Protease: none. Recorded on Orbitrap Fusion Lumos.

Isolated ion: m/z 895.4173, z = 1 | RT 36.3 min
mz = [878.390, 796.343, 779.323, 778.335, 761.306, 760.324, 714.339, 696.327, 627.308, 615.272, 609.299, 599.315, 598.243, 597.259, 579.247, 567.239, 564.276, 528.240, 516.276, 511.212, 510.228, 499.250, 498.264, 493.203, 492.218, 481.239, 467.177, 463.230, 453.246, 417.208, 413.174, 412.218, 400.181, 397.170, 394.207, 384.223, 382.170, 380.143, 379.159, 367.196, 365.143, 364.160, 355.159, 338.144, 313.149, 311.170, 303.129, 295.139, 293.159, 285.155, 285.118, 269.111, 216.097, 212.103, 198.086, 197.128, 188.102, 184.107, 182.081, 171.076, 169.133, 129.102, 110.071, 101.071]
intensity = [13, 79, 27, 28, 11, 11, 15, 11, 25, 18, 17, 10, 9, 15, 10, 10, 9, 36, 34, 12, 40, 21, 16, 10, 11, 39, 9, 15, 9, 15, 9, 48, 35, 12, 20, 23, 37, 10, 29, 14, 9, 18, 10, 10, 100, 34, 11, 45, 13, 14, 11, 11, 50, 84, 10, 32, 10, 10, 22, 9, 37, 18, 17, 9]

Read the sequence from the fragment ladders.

The precursor appears at m/z 895.4173 with charge 1+; its neutral mass is 894.410 Da.

y-ion series, C-terminus onward, starting at 19.018 (water plus a proton):
y1 182.081: +163.063 = Y
y2 269.111: +87.030 = S
y3 397.170: +128.059 = Q
y? 796.343: +399.173 = residues left unassigned
From the end of the y ladder to the whole peptide (MH+): 99.07 = V

In the b series, reading runs from the N-terminus and begins at a proton (1.007):
b2 197.128: +196.121 = maybe P + V; order not shown
b3 311.170: +114.042 = N
b4 412.218: +101.048 = T
b5 499.250: +87.032 = S
b6 627.308: +128.058 = Q
b7 714.339: +87.031 = S
Remaining mass between the last b ion and MH+ - H2O: 163.07 = Y

b 197.128 plus y 796.343 differs from the neutral mass plus two protons by 97.05 = P

matched_peptide = VPNTSQSY; calculated_mass = 894.408 Da.

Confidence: 99%
Peak identities: PNT internal at 313.149; y7 at 796.343; b4 at 412.218; PNT-H2O internal at 295.139; b5-H2O at 481.239; a2 at 169.133; PNTSQ internal at 528.240; PNTS internal at 400.181; b3 at 311.170; b2 at 197.128; y3-H2O at 379.159; y7-H2O at 778.335; y7-NH3 at 779.323; b6 at 627.308; a4 at 384.223; y1 at 182.081; b5 at 499.250; b4-H2O at 394.207; PNTSQS internal at 615.272; b6-H2O at 609.299; b7 at 714.339; precursor-NH3 at 878.390; y3 at 397.170; b7-H2O at 696.327; NTS internal at 303.129; NTS-H2O internal at 285.118; y2 at 269.111; y5-H2O at 567.239; a6 at 599.315; immonium Q at 101.071; y4-NH3 at 467.177